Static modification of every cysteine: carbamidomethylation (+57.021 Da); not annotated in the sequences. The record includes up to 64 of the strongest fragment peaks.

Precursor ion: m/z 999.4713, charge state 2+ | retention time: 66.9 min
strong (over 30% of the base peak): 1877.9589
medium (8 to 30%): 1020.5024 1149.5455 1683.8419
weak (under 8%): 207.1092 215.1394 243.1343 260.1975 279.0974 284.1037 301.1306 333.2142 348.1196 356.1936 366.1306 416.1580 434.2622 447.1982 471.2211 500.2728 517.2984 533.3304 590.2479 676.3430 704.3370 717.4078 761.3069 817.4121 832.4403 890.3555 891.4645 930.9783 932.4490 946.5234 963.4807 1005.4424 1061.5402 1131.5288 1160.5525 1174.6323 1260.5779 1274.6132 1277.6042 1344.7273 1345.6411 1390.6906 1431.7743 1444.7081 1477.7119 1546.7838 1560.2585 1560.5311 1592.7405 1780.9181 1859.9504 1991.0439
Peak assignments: 260.1975: y2 +IK; 517.2984: y4 +QE; 717.4078: y6 +SI; 832.4403: y7 +D; 963.4807: y8 +M; 1020.5024: y9 +G; 1149.5455: y10 +E; 1277.6042: y11 +Q; 1390.6906: y12 +L; 1477.7119: y13 +S; 1592.7405: y14 +D; 243.1343: b2 +EI; 500.2728: y4-NH3; 1131.5288: y10-H2O; 1260.5779: y11-NH3; 590.2479: b5-H2O; 215.1394: a2; 348.1196: int(YDS-H2O); 366.1306: int(YDS)
Leading candidate: EIYDSLQEGMDSIQEIK, 99%
PTMs: none
Monoisotopic mass: 1996.9299 Da
Matched intensity: 25%
Backbone bonds with an ion: 12 of 16
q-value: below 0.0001
Precursor neutral mass: 1996.928 Da
Order taken from the database: E1-I2, S12-I13, Q14-E15, I16-K17

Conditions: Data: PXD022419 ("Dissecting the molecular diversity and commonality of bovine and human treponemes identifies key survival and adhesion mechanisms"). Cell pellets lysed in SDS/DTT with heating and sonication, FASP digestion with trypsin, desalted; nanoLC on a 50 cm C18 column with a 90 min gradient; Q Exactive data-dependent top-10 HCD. Experimental condition: organism: Treponema phagedenis; material: cell pellet. Protease used: trypsin. Instrument of acquisition: Q Exactive.